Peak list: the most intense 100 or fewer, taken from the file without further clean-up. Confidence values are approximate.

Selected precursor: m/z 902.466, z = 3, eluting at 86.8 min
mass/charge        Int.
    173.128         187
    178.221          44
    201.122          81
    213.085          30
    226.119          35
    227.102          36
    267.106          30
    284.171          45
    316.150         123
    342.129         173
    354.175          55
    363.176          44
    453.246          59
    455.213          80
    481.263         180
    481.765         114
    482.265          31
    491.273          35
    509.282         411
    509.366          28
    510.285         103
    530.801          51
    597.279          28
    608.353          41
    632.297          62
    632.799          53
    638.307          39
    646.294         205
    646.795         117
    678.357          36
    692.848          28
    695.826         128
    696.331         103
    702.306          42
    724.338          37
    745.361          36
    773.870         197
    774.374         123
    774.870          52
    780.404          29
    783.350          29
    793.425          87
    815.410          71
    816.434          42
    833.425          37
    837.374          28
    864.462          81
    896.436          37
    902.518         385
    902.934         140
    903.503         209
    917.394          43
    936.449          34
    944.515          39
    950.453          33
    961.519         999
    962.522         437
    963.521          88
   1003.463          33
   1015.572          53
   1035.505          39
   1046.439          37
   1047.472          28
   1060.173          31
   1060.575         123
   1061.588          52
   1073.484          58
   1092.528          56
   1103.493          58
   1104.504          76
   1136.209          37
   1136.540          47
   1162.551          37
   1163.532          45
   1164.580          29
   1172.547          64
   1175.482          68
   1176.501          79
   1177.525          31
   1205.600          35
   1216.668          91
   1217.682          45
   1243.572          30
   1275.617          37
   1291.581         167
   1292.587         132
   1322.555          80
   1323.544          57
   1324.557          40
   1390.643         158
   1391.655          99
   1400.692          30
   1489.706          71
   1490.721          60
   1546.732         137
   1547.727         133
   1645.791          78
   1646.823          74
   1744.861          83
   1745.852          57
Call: DPEIQEALHEEVVGVVPAGQVPQHK
Confidence: 98%
Calculated monoisotopic mass: 2704.3820 Da; Bonds covered: 17 of 24; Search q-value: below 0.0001; Source protein: Sterol 26-hydroxylase, mitochondrial (CYP27A1, Q02318); Protein positions: 354-378; Taxon: Homo sapiens; Measured neutral mass: 2704.376 Da; Order taken from the database: D1-P2, Q5-A7, H9-E10, G19-Q20, P22-Q23, H24-K25
What each peak is: 213.085 [b2], 226.119 [internal PQ], 227.102 [internal PE], 267.106 [internal HE], 284.171 [y2], 342.129 [b3], 354.175 [internal PAGQ], 363.176 [internal PQH], 453.246 [internal QVPQ], 455.213 [b4], 481.263 [y9++], 481.765 [y9++ iso1], 482.265 [y9++ iso2], 491.273 [y4-H2O], 509.282 [y4], 510.285 [y4 iso1], 530.801 [y10++], 608.353 [y5], 646.294 [b11++], 646.795 [b11++ iso1], 695.826 [b12++], 696.331 [b12++ iso1], 745.361 [b13++], 773.870 [b14++], 774.374 [b14++ iso1], 774.870 [b14++ iso2], 783.350 [b7], 793.425 [y7], 864.462 [y8], 896.436 [b8], 961.519 [y9], 962.522 [y9 iso1], 963.521 [y9 iso2], 1060.575 [y10], 1162.551 [b10], 1216.668 [y12], 1217.682 [y12 iso1], 1291.581 [b11], 1292.587 [b11 iso1], 1390.643 [b12], 1391.655 [b12 iso1], 1489.706 [b13], 1490.721 [b13 iso1], 1546.732 [b14], 1547.727 [b14 iso1], 1645.791 [b15], 1744.861 [b16], 1745.852 [b16 iso1]

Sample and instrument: Species sampled: Homo sapiens. Protein cleavage by trypsin. The mass spectrometer used for acquisition was Orbitrap Fusion Lumos.